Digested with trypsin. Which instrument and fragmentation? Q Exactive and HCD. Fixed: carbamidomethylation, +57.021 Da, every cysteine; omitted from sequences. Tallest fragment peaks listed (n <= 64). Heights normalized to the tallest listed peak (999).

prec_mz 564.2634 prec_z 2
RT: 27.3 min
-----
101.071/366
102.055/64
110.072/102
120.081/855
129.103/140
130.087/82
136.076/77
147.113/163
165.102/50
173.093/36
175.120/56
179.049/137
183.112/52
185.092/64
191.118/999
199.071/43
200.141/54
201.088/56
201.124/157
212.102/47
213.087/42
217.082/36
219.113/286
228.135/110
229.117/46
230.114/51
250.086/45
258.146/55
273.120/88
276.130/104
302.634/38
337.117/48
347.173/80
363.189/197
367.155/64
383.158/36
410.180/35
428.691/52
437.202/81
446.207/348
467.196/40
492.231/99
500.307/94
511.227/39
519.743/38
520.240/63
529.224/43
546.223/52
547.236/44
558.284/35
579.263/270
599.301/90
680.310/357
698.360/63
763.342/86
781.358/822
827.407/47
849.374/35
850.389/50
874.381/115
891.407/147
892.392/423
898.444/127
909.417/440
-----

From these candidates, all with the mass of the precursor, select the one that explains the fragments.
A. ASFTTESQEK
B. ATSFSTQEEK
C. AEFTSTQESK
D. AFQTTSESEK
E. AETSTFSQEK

The peptide is AFQTTSESEK (D). Matched b and y ions per candidate: 1 for A, 2 for B, 3 for C, 9 for D and 2 for E.

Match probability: 99%
Matched peaks: {"y1": 147.113, "y3": 363.189, "y4": 492.231, "y5": 579.263, "y6": 680.310, "y7": 781.358, "y8": 909.417, "b2": 219.113, "b3": 347.173, "y1-H2O": 129.103, "y1-NH3": 130.087, "y2-H2O": 258.146, "y7-H2O": 763.342, "y8-H2O": 891.407, "y8-NH3": 892.392, "y8-H2O^2+": 446.207, "y9-H2O^2+": 519.743, "a2": 191.118, "int SE-H2O": 199.071, "int QT-H2O": 212.102, "int SE": 217.082, "int QT": 230.114, "Imm-Q": 101.071, "Imm-E": 102.055, "Imm-F": 120.081}